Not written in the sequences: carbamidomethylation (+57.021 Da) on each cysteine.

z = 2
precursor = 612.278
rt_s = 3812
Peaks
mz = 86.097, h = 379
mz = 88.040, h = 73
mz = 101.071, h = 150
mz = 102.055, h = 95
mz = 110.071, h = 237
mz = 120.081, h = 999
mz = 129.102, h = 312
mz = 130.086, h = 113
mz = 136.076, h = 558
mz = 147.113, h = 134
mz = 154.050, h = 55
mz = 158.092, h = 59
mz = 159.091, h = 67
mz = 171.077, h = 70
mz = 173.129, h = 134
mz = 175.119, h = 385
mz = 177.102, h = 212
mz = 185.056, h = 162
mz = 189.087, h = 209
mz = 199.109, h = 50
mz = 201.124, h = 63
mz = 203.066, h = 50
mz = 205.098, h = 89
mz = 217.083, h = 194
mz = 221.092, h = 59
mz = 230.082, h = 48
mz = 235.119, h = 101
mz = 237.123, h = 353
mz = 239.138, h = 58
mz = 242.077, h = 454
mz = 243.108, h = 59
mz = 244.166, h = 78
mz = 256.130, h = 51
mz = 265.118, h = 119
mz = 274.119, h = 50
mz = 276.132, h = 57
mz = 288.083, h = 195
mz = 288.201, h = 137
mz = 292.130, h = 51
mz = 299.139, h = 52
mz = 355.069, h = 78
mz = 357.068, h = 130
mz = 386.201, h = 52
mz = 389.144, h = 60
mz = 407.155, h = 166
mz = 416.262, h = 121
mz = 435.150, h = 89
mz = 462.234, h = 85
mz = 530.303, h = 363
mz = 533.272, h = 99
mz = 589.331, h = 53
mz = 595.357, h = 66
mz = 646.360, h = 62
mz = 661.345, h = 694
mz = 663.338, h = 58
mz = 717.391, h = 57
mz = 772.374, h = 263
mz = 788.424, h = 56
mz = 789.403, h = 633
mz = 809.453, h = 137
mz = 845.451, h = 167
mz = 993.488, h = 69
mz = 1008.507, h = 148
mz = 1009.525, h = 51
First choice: (+27.99)-DSGFQMNQLR
Estimated confidence: 55%
Competing matches: DS(+27.99)GFQMNQLR [5%]
Too few site-determining ions to place the modification firmly.
Measured neutral mass: 1222.541 Da
Fragment annotation under the best match: immonium L/I = 86.097, immonium D = 88.040, immonium Q = 101.071, immonium F = 120.081, y1-NH3 = 158.092, y1 = 175.119, int(GF-CO) = 177.102, a2 = 203.066, int(GF) = 205.098, int(NQ) = 243.108, int(SGF-H2O) = 274.119, int(FQ) = 276.132, b3 = 288.083, y2 = 288.201, int(SGF) = 292.130, a4 = 407.155, y3 = 416.262, b4 = 435.150, y4 = 530.303, y5 = 661.345, y6-NH3 = 772.374, y6 = 789.403, y8 = 993.488

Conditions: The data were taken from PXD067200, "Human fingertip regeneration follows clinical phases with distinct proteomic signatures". The analysed material came from Homo sapiens. Sample details: material: wound fluid; clinical group: fingertip amputation wound; treatment: silicone finger cap. The sample was digested using trypsin. The instrument in this experiment was Q Exactive HF.